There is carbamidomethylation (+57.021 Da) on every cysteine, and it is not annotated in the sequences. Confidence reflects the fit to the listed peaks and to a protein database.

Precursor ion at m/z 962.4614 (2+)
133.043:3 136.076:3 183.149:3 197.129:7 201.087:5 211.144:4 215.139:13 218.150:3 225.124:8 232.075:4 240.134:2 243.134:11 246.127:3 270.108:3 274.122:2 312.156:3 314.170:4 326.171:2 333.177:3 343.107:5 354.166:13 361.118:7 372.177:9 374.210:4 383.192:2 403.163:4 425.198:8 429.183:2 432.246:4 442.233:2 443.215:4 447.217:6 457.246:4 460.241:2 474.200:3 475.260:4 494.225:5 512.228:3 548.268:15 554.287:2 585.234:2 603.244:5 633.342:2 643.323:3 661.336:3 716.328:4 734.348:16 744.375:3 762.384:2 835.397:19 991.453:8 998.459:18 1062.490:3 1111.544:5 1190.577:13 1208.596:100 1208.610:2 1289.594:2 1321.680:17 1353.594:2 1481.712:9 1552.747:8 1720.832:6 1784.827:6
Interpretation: ELEACLPLYTWTNDAK
Match confidence: 99%
Also possible: none close
Matched intensity: 78%; Cleavages seen: 13 of 15; Organism: Trichoplusia ni; Neutral mass: 1922.908 Da; Order taken from the database: E1-L2, A15-K16
Fragment annotation:
| m/z | ion |
|---|---|
| 218.15 | y2 |
| 333.18 | y3 |
| 447.22 | y4 |
| 548.27 | y5 |
| 734.35 | y6 |
| 835.40 | y7 |
| 998.46 | y8 |
| 1111.54 | y9 |
| 1208.60 | y10 |
| 1321.68 | y11 |
| 1481.71 | y12 |
| 1552.75 | y13 |
| 243.13 | b2 |
| 372.18 | b3 |
| 443.22 | b4 |
| 603.24 | b5 |
| 716.33 | b6 |
| 1190.58 | b10 |
| 225.12 | b2-H2O |
| 354.17 | b3-H2O |
| 585.23 | b5-H2O |
| 215.14 | a2 |
| 183.15 | internal LP-CO |
| 201.09 | internal EA |
| 211.14 | internal LP |
| 232.08 | internal AC |
| 246.13 | internal CL-CO |
| 274.12 | internal CL |
| 314.17 | internal LEA |
| 343.11 | internal EAC-H2O |
| 361.12 | internal EAC |
| 374.21 | internal PLY |
| 474.20 | internal LEAC |
| 661.34 | internal PLYTW |
| 762.38 | internal PLYTWT |
| 133.04 | imm(C(cam)) |
| 136.08 | imm(Y) |

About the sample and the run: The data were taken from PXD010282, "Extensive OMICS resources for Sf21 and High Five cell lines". The study covers Spodoptera frugiperda and Trichoplusia ni. Conditions of this sample: strain: High Five; material: cells; extract: tryptic peptides, high pH reversed-phase prefractionated; method: MaxQuant Andromeda peak list, HCD FTMS. Enzymatic digestion was performed using trypsin. These are deconvoluted peaks, so an ion of higher charge, the precursor included, can appear at its 1+ m/z.